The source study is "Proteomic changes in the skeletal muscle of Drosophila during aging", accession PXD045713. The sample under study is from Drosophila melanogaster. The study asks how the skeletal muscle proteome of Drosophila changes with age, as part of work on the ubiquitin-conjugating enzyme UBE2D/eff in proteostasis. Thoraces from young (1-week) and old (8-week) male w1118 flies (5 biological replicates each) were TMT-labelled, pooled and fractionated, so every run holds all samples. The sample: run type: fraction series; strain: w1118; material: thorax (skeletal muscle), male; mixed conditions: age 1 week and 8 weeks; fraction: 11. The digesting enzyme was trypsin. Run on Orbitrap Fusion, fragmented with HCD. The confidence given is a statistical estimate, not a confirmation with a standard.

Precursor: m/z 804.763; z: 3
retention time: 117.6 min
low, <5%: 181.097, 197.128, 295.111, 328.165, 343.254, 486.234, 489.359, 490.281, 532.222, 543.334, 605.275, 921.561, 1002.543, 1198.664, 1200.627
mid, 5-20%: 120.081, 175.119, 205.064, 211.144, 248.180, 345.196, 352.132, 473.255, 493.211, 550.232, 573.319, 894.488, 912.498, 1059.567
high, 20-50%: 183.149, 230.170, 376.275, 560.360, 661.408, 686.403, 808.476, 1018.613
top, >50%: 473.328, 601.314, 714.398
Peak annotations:
m/z 714.398: b4
m/z 473.328: y2
m/z 601.314: b3
m/z 230.170: intact tag
m/z 376.275: y1
m/z 1018.613: y7
m/z 661.408: y4
m/z 560.360: y3
m/z 808.476: y5
m/z 686.403: a4
m/z 183.149: int(IP-CO)
m/z 211.144: int(IP)
m/z 120.081: imm. F
m/z 912.498: b6
m/z 573.319: a3
m/z 894.488: b6-H2O
m/z 473.255: b2
m/z 493.211: int(PTFM[Oxidation])
m/z 550.232: int(PTFM[Oxidation]G)
m/z 1059.567: b7
m/z 345.196: b1
m/z 352.132: int(FM[Oxidation]G)
m/z 205.064: int(M[Oxidation]G)
m/z 295.111: int(FM[Oxidation])
m/z 543.334: y3-NH3
m/z 921.561: y6
Candidate: [TMT6plex]-DQQIPTFM[Oxidation]GMPLFTSPK[TMT6plex]
Confidence in the match: low, 50%
Could also be: [TMT6plex]-DQQIPTFMGM[Oxidation]PLFTSPK[TMT6plex] (low, 50%)
Observed mass: 2411.267 Da